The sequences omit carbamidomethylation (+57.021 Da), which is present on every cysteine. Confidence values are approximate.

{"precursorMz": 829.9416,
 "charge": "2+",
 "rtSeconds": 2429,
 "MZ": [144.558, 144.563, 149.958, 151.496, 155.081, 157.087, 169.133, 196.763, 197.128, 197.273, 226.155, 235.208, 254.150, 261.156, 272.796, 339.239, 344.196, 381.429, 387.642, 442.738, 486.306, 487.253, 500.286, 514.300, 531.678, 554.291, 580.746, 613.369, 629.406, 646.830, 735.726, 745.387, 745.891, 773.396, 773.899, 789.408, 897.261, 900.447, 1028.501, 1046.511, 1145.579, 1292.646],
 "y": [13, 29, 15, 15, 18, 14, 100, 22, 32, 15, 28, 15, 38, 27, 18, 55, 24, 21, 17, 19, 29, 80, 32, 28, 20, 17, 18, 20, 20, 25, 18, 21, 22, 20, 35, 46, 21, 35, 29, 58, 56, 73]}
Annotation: y2 +NK = 261.156, y4 +PE = 487.253, y7 +SSK = 789.408, y9 +EQ = 1046.511, y10 +V = 1145.579, y11 +F = 1292.646, y11 2+ = 646.830, y14 2+ +GPV = 773.396, b5 = 514.300, b6 +V = 613.369, y8-NH3 = 900.447, y9-H2O = 1028.501, a5 = 486.306, internal GPV = 254.150, internal PVF = 344.196, y14 2+ isotope = 773.899
Possible identities:
1) IGPVFVEQSSKPENK	secure, 99%
PTMs: none
Formula: C74H119N19O24
Calculated mass: 1657.8675 Da
Intensity explained: 50%
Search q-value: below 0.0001
Measured neutral mass: 1657.869 Da
Residues whose order the peaks leave open: G2-V4, E7-Q8, S9-K11, P12-E13, N14-K15

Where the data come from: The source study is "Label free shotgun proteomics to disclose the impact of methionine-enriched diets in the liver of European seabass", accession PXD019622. In terms of species, the sample is from Dicentrarchus labrax. Liver protein extracted in urea/thiourea/CHAPS, 2-D cleanup, SP3 preparation, Trypsin/LysC digestion; nanoLC on 50 cm C18 EASY-Spray column coupled to Q Exactive, positive DDA top-10 HCD; TOP3 precursor-intensity label-free quantification. Experimental condition: material: liver; time: 85 days of feeding. enzyme=trypsin. Instrument for these spectra: Q Exactive.